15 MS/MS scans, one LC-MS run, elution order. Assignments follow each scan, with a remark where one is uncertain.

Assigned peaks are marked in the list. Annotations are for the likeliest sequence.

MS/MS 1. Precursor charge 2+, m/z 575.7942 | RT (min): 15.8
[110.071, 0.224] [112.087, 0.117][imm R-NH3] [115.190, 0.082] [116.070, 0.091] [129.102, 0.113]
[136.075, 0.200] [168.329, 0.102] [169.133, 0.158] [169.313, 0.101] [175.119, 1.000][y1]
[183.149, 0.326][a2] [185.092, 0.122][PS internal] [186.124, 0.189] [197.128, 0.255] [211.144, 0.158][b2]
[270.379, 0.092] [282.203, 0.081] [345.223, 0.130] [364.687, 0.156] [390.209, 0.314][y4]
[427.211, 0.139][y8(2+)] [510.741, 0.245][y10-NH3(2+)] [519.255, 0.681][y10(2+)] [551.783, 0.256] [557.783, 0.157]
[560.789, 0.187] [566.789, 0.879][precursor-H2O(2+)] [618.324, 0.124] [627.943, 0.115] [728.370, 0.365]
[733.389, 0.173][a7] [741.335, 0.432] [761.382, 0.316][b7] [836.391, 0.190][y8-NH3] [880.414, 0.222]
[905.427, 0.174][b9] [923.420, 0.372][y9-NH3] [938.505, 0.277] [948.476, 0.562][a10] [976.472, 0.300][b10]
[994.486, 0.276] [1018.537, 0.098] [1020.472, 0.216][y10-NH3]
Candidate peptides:
#1 LPSNVVEGSAR with a sodium ion in place of a proton (+21.982 Da); the site is not settled (prob. 90%)

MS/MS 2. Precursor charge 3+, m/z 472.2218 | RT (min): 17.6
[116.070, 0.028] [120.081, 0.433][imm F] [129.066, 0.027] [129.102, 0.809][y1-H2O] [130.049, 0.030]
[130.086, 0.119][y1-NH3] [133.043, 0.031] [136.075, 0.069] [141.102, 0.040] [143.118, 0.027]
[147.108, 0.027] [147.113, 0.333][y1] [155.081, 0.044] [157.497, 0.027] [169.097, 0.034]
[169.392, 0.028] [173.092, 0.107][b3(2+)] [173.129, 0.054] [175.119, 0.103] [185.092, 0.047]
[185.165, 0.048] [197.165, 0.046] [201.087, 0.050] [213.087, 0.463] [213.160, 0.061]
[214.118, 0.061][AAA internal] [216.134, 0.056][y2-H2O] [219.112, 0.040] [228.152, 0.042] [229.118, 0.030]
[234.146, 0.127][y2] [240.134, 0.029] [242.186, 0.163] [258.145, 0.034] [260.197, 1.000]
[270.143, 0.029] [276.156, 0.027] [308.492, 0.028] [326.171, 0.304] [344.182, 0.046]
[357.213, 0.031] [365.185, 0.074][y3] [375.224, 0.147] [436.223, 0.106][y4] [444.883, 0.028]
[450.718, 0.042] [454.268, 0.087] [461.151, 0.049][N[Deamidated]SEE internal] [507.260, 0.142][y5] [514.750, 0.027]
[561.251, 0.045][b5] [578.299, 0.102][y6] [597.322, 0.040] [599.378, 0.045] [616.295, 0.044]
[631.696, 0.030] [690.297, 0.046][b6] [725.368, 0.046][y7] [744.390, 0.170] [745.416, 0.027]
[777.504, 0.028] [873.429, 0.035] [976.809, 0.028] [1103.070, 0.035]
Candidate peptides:
#1 TKN[Deamidated]SEEFAAAMSK (prob. 95%)

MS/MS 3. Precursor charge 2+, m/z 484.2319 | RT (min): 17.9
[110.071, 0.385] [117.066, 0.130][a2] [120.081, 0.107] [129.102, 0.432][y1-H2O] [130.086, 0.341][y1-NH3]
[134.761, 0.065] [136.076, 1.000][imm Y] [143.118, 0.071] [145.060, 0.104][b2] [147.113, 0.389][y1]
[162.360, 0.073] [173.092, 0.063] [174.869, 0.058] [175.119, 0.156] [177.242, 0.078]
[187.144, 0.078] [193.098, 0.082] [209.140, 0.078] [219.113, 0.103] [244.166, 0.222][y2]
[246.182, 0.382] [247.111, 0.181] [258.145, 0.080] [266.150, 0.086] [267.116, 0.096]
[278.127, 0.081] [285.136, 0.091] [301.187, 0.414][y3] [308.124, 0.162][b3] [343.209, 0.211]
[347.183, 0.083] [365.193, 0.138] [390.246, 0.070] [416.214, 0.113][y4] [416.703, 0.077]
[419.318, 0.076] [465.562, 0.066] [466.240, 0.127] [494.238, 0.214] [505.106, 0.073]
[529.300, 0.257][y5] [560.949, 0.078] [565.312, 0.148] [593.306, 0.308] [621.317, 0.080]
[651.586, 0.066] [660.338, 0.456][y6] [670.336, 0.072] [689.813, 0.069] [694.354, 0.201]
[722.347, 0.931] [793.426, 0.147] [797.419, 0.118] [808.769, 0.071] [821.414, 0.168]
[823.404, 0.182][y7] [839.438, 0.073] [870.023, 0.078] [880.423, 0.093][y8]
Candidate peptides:
#1 SGYMLDGPK (prob. 99%)

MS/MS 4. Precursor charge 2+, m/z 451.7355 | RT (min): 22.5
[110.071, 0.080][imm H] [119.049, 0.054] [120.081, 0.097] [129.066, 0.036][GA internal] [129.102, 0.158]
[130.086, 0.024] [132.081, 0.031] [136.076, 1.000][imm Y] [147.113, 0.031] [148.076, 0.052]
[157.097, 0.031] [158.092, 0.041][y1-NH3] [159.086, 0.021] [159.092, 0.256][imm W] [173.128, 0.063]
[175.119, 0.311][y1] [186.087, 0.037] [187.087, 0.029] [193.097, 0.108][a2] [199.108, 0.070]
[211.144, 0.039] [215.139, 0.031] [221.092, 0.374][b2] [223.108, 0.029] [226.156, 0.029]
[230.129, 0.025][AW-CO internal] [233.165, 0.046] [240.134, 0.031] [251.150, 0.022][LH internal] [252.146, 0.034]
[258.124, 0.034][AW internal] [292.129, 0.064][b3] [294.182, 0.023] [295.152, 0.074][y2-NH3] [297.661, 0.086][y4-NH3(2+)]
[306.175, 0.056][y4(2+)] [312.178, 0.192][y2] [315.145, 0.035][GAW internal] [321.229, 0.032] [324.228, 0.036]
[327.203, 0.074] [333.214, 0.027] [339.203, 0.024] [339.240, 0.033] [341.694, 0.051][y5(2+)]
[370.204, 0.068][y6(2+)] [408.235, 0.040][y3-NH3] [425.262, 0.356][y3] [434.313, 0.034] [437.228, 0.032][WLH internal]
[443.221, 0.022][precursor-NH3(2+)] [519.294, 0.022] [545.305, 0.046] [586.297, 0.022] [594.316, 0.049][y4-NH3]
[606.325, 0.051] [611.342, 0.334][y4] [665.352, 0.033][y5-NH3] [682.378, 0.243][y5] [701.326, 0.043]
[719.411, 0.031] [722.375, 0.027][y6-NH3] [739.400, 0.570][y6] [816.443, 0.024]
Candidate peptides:
#1 YGAWLHR (prob. 99%)

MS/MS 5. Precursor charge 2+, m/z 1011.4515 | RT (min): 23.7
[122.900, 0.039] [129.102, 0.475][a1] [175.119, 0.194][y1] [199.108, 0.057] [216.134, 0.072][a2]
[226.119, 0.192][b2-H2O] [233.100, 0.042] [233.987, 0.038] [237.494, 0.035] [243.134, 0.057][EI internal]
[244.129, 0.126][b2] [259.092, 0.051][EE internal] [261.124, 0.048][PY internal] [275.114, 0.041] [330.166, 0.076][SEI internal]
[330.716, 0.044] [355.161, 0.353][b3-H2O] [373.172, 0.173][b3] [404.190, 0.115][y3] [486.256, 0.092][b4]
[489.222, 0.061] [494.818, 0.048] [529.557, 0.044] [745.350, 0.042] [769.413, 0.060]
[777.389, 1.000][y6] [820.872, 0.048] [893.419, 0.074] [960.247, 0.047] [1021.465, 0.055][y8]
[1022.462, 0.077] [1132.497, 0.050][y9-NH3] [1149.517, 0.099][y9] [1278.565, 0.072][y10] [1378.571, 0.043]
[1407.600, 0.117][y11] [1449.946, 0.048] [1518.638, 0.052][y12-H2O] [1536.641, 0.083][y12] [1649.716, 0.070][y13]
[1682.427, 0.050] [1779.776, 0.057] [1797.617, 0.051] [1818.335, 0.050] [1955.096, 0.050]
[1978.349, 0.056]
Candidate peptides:
#1 [Carbamidomethyl]-VSEIEEEQEDPYLNDR (prob. 70%)

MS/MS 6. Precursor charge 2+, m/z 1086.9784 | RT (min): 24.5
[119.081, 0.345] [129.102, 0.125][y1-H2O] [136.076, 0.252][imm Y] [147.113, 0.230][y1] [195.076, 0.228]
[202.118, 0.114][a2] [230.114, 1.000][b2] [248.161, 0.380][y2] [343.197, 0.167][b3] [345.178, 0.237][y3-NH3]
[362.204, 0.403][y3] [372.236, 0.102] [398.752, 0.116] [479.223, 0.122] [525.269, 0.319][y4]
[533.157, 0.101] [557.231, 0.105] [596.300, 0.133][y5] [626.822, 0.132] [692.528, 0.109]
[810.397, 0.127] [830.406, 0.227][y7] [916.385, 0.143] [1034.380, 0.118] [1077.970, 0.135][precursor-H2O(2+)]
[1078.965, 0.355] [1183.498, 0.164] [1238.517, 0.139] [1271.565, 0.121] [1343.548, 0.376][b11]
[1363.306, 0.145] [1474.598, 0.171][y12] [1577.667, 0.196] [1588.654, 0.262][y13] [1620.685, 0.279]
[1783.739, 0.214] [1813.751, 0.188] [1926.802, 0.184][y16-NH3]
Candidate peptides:
#1 TQLNQNEYSQDFSAYNTK with a sodium ion in place of a proton (+21.982 Da) (unlocalised) (prob. 90%)

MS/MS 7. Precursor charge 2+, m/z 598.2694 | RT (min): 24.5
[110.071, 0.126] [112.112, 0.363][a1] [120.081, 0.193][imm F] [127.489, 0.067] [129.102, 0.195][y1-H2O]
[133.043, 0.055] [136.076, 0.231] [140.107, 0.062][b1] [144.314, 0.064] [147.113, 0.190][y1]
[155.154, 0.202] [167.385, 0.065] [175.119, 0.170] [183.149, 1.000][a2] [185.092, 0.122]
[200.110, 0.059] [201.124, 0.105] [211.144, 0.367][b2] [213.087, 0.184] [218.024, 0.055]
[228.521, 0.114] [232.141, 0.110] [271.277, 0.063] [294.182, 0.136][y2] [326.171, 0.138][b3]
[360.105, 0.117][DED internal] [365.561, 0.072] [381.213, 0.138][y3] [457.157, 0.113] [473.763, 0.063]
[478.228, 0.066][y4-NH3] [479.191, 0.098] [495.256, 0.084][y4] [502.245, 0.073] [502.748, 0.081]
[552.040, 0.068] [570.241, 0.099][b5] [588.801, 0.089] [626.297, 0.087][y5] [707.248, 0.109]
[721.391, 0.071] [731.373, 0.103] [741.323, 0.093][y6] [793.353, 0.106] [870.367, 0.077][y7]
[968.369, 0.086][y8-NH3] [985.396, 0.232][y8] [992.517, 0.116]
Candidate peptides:
#1 [Delta:H(2)C(2)]-LADEDMNSFK (prob. 85%)

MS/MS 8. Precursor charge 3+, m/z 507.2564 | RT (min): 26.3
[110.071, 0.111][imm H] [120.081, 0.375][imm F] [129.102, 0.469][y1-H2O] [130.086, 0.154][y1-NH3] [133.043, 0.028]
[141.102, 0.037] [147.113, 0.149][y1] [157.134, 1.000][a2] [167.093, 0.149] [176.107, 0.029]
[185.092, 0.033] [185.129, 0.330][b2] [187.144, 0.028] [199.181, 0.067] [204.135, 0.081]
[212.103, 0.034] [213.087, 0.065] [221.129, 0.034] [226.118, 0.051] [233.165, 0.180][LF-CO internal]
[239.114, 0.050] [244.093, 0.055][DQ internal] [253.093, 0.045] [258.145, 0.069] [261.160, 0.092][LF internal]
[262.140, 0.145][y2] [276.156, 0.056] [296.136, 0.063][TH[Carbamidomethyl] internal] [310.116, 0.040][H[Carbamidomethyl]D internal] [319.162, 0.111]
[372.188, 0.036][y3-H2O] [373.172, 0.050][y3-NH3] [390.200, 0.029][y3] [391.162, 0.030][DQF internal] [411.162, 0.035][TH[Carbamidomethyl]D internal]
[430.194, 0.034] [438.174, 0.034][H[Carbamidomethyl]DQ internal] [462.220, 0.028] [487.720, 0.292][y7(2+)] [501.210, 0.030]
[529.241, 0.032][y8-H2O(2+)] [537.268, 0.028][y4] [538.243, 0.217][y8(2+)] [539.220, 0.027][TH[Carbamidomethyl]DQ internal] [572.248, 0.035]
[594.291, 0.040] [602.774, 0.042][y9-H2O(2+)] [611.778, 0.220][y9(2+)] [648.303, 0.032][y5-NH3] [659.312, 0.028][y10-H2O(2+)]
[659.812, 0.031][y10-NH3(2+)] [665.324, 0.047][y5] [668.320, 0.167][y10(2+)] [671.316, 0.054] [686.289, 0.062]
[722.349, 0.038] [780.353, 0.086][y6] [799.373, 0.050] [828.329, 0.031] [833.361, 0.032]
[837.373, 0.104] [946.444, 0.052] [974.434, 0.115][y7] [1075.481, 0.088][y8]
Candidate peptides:
#1 ALLFTH[Carbamidomethyl]DQFQDK (prob. 50%)
#2 ALLFTHD[Carbamidomethyl]QFQDK (prob. 25%)

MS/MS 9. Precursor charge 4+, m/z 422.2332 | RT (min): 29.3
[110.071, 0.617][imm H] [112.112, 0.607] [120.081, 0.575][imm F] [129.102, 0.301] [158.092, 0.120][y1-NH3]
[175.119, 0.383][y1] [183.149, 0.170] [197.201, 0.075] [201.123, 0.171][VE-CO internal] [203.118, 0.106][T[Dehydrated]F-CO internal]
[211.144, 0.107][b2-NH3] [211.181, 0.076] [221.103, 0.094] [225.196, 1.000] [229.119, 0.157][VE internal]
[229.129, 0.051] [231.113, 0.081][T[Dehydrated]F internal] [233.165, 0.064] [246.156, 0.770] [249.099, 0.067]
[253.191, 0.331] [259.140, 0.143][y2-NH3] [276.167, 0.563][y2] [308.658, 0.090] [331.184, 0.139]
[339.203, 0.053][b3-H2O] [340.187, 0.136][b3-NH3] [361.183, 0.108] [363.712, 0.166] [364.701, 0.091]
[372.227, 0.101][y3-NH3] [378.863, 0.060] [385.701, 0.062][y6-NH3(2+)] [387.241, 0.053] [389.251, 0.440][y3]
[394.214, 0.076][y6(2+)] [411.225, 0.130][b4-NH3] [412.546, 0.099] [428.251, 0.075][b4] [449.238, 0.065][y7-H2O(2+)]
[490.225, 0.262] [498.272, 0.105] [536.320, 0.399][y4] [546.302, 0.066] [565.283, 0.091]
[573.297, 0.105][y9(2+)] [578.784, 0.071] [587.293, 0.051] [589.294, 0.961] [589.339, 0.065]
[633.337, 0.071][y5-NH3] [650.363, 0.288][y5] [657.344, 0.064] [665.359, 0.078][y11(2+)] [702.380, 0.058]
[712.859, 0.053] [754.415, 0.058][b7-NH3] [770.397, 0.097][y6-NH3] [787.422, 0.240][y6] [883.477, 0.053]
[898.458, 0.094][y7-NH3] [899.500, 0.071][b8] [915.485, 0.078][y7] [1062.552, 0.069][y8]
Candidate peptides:
#1 KVEALT[Dehydrated]FQHNFLTR (prob. 90%)

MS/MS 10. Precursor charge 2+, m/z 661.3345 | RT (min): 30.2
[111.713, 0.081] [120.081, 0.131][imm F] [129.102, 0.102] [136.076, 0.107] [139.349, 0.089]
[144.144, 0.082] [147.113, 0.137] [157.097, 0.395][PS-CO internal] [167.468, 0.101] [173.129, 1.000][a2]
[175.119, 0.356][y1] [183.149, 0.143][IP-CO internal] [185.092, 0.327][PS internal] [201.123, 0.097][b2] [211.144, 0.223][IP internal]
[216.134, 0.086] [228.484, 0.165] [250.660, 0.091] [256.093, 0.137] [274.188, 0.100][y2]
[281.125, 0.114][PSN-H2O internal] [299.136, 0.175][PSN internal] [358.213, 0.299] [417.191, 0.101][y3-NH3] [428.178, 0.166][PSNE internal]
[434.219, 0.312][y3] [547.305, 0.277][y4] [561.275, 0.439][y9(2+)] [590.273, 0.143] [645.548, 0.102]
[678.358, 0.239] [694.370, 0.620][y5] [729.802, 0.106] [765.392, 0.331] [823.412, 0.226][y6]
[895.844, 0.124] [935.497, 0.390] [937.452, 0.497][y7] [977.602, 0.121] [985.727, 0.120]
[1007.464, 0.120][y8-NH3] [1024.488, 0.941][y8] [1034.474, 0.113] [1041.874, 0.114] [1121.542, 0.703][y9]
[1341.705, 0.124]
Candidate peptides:
#1 SIPSNEFLC[Carbamidomethyl]VR (prob. 99%)

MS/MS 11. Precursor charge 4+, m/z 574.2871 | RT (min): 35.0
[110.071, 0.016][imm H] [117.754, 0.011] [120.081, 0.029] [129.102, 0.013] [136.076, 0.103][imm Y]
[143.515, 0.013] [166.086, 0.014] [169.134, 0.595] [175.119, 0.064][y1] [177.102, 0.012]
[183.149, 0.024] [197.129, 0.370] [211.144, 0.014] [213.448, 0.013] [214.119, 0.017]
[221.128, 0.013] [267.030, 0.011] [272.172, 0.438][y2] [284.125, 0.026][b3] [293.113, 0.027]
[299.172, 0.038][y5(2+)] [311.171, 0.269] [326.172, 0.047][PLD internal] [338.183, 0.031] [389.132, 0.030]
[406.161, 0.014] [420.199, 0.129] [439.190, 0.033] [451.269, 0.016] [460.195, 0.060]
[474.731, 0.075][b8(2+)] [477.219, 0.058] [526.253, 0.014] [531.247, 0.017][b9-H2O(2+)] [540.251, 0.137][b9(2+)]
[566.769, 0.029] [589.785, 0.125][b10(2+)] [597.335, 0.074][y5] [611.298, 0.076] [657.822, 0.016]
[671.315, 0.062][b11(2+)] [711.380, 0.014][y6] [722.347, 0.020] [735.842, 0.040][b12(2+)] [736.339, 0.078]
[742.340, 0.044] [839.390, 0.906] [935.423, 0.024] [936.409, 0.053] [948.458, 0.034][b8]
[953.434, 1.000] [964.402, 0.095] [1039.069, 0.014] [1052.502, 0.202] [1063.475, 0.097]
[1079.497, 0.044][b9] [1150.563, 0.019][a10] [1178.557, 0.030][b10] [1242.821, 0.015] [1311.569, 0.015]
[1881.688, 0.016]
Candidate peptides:
#1 [Delta:H(2)C(2)]-EGALHREEMVYELNPLDPR (prob. 50%)

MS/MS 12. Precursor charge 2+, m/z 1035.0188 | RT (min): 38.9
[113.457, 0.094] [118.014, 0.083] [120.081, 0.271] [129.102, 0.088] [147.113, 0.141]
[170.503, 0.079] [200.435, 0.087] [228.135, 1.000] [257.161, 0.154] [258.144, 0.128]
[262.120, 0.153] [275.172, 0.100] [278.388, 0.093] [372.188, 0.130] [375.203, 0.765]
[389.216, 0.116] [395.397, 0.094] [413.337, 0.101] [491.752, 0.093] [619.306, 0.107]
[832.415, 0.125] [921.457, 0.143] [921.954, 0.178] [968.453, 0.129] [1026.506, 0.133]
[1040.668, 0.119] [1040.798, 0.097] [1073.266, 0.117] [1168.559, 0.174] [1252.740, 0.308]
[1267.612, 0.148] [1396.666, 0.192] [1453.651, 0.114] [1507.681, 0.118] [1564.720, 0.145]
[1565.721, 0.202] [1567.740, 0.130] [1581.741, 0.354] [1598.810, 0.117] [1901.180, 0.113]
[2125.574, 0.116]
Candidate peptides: unidentified

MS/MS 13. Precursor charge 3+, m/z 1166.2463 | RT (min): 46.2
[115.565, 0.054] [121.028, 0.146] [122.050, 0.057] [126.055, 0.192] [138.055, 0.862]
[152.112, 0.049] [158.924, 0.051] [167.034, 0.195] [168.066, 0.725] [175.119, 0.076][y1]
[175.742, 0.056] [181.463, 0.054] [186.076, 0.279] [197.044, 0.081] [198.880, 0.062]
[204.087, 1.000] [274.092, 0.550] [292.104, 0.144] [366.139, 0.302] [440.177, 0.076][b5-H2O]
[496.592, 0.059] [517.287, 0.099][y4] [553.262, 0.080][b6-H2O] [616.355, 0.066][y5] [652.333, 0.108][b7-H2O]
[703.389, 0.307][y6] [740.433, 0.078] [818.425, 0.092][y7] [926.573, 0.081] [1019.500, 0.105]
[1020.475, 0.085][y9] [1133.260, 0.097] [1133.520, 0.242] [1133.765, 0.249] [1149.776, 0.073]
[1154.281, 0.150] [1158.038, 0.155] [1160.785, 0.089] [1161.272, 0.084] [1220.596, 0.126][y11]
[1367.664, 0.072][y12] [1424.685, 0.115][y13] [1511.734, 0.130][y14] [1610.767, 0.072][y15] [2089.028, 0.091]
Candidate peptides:
#1 ESGPSLVKPSQTLSLTC[Carbamidomethyl]TVSGFSLSDN[Deamidated]SVGWVR (prob. 90%)

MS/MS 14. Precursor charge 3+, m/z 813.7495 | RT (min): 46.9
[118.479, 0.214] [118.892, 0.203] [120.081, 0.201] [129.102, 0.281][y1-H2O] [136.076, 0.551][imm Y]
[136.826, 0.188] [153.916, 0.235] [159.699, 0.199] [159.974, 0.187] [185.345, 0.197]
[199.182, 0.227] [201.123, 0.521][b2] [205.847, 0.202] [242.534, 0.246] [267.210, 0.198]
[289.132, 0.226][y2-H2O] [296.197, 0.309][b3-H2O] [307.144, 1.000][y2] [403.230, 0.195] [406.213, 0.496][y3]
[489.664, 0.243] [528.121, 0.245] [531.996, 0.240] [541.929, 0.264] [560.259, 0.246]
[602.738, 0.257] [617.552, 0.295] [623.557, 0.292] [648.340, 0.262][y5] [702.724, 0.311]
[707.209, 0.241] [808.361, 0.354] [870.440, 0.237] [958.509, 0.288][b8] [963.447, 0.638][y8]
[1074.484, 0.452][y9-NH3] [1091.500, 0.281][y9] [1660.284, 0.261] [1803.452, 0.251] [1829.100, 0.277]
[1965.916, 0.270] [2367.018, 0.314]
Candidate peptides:
#1 ISILC[Carbamidomethyl]KENYLIQDAEEIVC[Carbamidomethyl]K picked at isotope +1 (prob. 90%)

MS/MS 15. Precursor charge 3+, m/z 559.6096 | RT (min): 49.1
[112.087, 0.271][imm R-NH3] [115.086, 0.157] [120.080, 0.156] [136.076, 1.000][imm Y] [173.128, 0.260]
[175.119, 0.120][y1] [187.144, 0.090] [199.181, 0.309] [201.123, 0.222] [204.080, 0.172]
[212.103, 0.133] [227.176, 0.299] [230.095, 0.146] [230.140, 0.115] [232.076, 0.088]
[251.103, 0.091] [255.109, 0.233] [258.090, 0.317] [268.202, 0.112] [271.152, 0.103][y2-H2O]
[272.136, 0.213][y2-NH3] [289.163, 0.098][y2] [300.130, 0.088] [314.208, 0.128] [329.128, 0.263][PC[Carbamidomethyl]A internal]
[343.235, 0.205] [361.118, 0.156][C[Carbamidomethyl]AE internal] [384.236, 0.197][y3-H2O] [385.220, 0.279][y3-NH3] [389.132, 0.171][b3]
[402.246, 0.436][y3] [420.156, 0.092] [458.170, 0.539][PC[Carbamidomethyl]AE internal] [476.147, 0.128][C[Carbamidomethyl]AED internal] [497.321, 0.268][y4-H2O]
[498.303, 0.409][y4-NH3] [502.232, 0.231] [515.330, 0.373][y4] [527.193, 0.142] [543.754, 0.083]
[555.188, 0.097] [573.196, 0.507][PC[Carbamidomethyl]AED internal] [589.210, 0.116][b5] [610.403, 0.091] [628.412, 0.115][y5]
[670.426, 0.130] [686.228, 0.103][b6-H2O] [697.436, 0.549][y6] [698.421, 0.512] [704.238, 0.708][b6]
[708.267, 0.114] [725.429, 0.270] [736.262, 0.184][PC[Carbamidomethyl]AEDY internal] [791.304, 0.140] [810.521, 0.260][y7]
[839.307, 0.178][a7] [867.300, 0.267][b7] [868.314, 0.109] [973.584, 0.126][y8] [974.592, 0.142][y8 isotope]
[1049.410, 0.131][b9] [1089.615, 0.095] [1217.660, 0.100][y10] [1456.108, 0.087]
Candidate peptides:
#1 MPC[Carbamidomethyl]AEDYLS[Dehydrated]LILNR (prob. 90%)

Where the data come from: Protein digestion was performed with trypsin. Spectra from Q Exactive.